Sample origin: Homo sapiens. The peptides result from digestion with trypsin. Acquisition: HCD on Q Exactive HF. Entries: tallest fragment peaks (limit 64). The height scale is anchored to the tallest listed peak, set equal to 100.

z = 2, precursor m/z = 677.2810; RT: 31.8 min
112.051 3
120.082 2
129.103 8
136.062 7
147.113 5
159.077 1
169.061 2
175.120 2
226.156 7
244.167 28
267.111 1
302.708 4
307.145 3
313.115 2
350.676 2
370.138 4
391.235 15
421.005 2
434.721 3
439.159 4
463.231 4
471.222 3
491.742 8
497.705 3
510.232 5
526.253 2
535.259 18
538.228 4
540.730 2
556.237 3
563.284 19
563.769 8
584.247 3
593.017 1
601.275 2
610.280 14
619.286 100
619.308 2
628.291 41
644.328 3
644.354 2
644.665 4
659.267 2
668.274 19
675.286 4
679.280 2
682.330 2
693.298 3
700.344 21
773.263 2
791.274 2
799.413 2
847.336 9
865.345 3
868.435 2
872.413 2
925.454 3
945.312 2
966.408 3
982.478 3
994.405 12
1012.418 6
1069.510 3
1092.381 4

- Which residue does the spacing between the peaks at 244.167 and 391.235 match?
  The interval measures 147.068 and matches phenylalanine (F), residue mass 147.068.

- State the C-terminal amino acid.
  Residue: lysine (K).

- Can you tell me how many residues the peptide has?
  A total of 13 residues.

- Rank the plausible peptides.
  EGSGGS(+79.97)VHGDFPK
Probability correct: 0.99

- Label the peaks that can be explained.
    120.082 imm(F)
  129.103 y1-H2O
  147.113 y1
  159.077 a2
  169.061 b2-H2O
  226.156 y2-H2O
  244.167 y2
  313.115 b4-H2O
  350.676 y6^2
  370.138 b5-H2O
  391.235 y3
  434.721 y8-H3PO4^2
  463.231 y9-H3PO4^2
  491.742 y10-H3PO4^2
  535.259 y11-H3PO4^2
  540.730 y10^2
  556.237 b7-H3PO4
  563.284 y5
  563.769 y12-H3PO4^2
  584.247 y11^2
  628.291 prec-H3PO4^2
  668.274 prec-H2O^2
  682.330 y6-H2O
  693.298 b8-H3PO4
  700.344 y6
  773.263 b8-H2O
  791.274 b8
  799.413 y7
  865.345 b10-H3PO4
  868.435 y8-H3PO4
  925.454 y9-H3PO4
  945.312 b10-H2O
  966.408 y8
  982.478 y10-H3PO4
  1012.418 b11-H3PO4
  1069.510 y11-H3PO4
  1092.381 b11-H2O

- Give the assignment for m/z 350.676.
  The ion observed at m/z 350.676 is y6^2. It represents the last 6 residues (HGDFPK), charge 2+.

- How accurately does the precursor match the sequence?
  The theoretical value, m/z 677.2772, yields a relative error of +5.6 ppm.

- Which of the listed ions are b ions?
  b8.

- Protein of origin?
  Isoform 12 of Sorbin and SH3 domain-containing protein 1 (SORBS1, Q9BX66-12), residues 792 to 804.